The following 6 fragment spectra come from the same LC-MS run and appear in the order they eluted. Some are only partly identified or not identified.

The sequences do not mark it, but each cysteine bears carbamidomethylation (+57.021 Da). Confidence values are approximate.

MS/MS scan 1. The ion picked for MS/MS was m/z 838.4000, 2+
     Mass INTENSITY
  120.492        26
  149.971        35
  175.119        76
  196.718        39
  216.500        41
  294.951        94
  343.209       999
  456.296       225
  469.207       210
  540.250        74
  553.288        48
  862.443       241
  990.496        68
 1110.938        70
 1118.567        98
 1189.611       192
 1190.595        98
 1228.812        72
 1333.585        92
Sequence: GQ[Deamidated]GATAAQQGGYEIPAR - 90%
Elemental formula: C70H110N22O26
Monoisotopic mass: 1674.7962 Da
Fragment ions: 343.209 [y_3] | 862.443 [y_8] | 456.296 [y_4] | 469.207 [b_6-H2O] | 1189.611 [y_11] | 1118.567 [y_10] | 1333.585 [b_14] | 175.119 [y_1] | 540.250 [b_7-H2O] | 990.496 [y_9]

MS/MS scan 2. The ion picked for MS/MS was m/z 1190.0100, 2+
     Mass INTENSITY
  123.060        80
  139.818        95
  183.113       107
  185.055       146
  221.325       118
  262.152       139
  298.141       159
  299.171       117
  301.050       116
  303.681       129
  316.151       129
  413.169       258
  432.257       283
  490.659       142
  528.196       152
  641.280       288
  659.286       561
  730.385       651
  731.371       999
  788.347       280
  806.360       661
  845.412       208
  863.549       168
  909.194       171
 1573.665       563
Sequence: DSLDDLFPN[Deamidated]EEEEDPSNGLSR - 75%; or DSLDDLFPNEEEEDPSN[Deamidated]GLSR - 15%
Localization is not certain.
Fragment ions (first sequence): 806.360 [b_7] | 730.385 [y_7] | 1573.665 [y_14] | 659.286 [b_6] | 641.280 [b_6-H2O] | 432.257 [y_4] | 788.347 [b_7-H2O] | 413.169 [b_4-H2O] | 845.412 [y_8] | 298.141 [b_3-H2O] | 528.196 [b_5-H2O] | 185.055 [b_2-H2O] | 262.152 [y_2] | 316.151 [b_3]

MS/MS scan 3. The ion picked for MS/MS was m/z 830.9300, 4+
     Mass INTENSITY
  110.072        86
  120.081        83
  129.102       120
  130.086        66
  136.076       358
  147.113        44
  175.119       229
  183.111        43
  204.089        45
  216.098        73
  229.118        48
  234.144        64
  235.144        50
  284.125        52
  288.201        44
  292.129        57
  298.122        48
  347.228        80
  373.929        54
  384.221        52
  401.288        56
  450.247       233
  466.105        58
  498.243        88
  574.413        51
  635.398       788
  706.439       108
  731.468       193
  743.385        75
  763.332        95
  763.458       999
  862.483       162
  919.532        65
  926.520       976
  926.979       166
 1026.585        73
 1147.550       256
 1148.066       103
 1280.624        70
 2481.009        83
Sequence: FERPQYAEILLAHPDAPMSQVYGAPHLLR with an M+1 precursor - 85%; or FERPQ[Deamidated]YAEILLAHPDAPMSQVYGAPHLLR - 5%
Either deamidation, or the instrument picked a heavier isotope.
Elemental formula: C152H231N41O41S
Monoisotopic mass: 3318.6972 Da
Fragment ions (first sequence): 763.458 [y_7] | 926.520 [y_8] | 635.398 [y_5] | 136.076 [imm(Y)] | 175.119 [y_1] | 706.439 [y_6] | 1148.066 [b_20²⁺] | 110.072 [imm(H)] | 120.081 [imm(F)] | 216.098 [int. SQ] | 292.129 [int. QY] | 401.288 [y_3] | 284.125 [int. PDA] | 288.201 [y_2]

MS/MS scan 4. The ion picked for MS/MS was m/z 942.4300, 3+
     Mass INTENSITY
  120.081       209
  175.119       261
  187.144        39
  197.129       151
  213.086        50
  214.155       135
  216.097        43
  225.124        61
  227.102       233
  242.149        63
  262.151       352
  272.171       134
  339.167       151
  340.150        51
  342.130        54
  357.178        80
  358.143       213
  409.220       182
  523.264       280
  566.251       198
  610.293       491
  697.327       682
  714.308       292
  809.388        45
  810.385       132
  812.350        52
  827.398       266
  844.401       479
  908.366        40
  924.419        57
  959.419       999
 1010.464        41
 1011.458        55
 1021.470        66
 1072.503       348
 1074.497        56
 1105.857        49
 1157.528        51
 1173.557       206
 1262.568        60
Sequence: QIDPEMLNSFSSSSQTIDFSSNFSR with an M+1 precursor - 90%
Elemental formula: C120H182N32O45S
Monoisotopic mass: 2823.2658 Da
Fragment ions: 959.419 [y_8] | 697.327 [y_6] | 610.293 [y_5] | 844.401 [y_7] | 262.151 [y_2] | 1072.503 [y_9] | 714.308 [b_6] | 523.264 [y_4] | 827.398 [b_7] | 175.119 [y_1] | 227.102 [int. PE] | 358.143 [int. PEM] | 120.081 [imm(F)] | 1173.557 [y_10] | 566.251 [b_5-NH3] | 409.220 [y_3] | 339.167 [b_3-H2O] | 214.155 [a_2] | 810.385 [b_7-H2O isotope] | 357.178 [b_3] | 242.149 [b_2] | 225.124 [b_2-NH3] | 1262.568 [b_11] | 924.419 [b_8-NH3] | 1011.458 [b_9-NH3] | 342.130 [int. DPE] | 1157.528 [b_10-H2O] | 340.150 [b_3-NH3] | 213.086 [int. DP] | 809.388 [b_7-H2O] | 216.097 [int. SQ] | 1010.464 [b_9-H2O]

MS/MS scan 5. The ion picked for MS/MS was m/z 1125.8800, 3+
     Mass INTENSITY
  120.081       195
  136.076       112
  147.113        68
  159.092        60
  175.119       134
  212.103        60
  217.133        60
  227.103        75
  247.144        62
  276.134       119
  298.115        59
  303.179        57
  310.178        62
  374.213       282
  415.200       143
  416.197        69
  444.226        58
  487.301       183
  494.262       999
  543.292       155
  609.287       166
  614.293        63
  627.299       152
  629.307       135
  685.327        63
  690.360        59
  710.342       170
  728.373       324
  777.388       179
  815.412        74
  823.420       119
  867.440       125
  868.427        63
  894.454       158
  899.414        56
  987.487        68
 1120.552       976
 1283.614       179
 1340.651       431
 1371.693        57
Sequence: GQPFGAAVSTAGEVVFQTGMVGYPEALTDPSYK with an M+1 precursor - 90%
Elemental formula: C152H228N36O49S
Monoisotopic mass: 3373.6177 Da
Fragment ions: 494.262 [y_4] | 1120.552 [y_10] | 1340.651 [y_12] | 728.373 [b_8] | 120.081 [imm(F)] | 1283.614 [y_11] | 710.342 [y_6] | 609.287 [y_5] | 894.454 [y_8] | 543.292 [int. PFGAAV] | 627.299 [int. PEALTD] | 629.307 [b_7] | 276.134 [int. FQ] | 823.420 [y_7] | 136.076 [imm(Y)] | 227.103 [int. PE] | 815.412 [b_9] | 147.113 [y_1] | 987.487 [b_11] | 310.178 [y_2] | 247.144 [int. VF] | 444.226 [int. PFGAA] | 1371.693 [b_15] | 899.414 [b_10-NH3]

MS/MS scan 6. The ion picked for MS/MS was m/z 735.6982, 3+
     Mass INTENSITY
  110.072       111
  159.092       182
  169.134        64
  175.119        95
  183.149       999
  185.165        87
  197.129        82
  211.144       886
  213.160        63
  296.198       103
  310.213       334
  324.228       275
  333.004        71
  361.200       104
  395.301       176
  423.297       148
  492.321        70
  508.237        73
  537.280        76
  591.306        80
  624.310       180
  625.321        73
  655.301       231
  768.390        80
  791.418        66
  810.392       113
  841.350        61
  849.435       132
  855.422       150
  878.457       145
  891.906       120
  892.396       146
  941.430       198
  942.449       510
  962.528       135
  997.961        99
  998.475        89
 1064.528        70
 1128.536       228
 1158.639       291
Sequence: LPIVSDDLSHWSSIFM[Oxidation]WR - 99%
Elemental formula: C102H149N25O28S
Monoisotopic mass: 2204.0725 Da
Fragment ions: 183.149 [a_2] | 211.144 [b_2] | 942.449 [y_7] | 310.213 [int. PIV] | 324.228 [b_3] | 655.301 [y_4] | 1128.536 [y_8] | 941.430 [y_15²⁺] | 159.092 [imm(W)] | 395.301 [a_4] | 855.422 [y_6] | 423.297 [b_4] | 878.457 [y_7-CH4SO] | 849.435 [b_15²⁺] | 891.906 [y_14²⁺] | 110.072 [imm(H)] | 361.200 [y_2] | 997.961 [y_16²⁺] | 175.119 [y_1] | 185.165 [int. IV-CO] | 591.306 [y_4-CH4SO] | 768.390 [y_5] | 508.237 [y_3] | 1064.528 [y_8-CH4SO] | 492.321 [b_5-H2O] | 791.418 [y_6-CH4SO] | 213.160 [int. IV]

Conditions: The material is from Homo sapiens. Enzyme used for proteolysis: trypsin. The experiment used HCD for fragmentation.